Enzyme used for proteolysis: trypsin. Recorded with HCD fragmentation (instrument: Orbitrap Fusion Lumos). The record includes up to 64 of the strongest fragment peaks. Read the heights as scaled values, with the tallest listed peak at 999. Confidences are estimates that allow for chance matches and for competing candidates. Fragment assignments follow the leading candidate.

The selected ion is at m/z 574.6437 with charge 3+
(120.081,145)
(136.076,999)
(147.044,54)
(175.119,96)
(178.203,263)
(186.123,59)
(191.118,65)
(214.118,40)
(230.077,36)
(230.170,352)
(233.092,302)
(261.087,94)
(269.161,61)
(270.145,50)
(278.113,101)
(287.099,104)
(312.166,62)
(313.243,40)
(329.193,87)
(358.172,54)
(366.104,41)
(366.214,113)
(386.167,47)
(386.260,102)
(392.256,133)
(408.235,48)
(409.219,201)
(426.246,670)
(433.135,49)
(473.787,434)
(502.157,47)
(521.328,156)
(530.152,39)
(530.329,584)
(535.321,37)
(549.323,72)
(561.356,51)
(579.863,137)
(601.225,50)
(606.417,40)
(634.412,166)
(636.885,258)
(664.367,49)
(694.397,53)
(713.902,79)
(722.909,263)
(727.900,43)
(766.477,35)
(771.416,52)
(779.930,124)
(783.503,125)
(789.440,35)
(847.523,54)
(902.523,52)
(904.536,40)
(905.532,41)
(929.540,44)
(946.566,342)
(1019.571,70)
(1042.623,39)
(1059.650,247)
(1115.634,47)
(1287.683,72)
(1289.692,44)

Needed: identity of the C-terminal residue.
R, that is, arginine.

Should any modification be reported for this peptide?
Yes, it has a TMT 6/10/11-plex tag on K9.

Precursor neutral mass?
Multiplying (m/z − 1.00728) by 3 gives a neutral mass of 1720.909 Da.

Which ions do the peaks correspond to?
{"136.08": "immonium Y", "175.12": "y1", "186.12": "internal NV-CO", "214.12": "internal NV", "230.08": "internal DN", "230.17": "whole tag", "261.09": "b2-NH3", "278.11": "b2", "287.10": "internal NGD", "312.17": "y3-NH3", "329.19": "y3", "386.17": "internal GDNV", "392.26": "y5++", "408.24": "y4-H2O", "409.22": "y4-NH3", "426.25": "y4", "433.14": "b4-NH3", "473.79": "y6++", "521.33": "internal YK[+229.1629]", "530.33": "y7++", "579.86": "y8++", "634.41": "internal IYK[+229.1629]", "636.89": "y9++", "694.40": "y10++", "713.90": "y11-H2O++", "722.91": "y11++", "766.48": "y5-NH3", "771.42": "y12-NH3++", "779.93": "y12++", "783.50": "y5", "929.54": "y6-NH3", "946.57": "y6", "1042.62": "y7-NH3", "1059.65": "y7"}

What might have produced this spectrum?
YNGDNVIYK[+229.1629]PPGR
Probability correct: 0.99

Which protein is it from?
Endoplasmic reticulum resident protein 44 (Erp44, Q9D1Q6), residues 204 to 216.

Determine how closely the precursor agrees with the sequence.
Theoretical m/z = 574.6439, thus error = -0.4 ppm.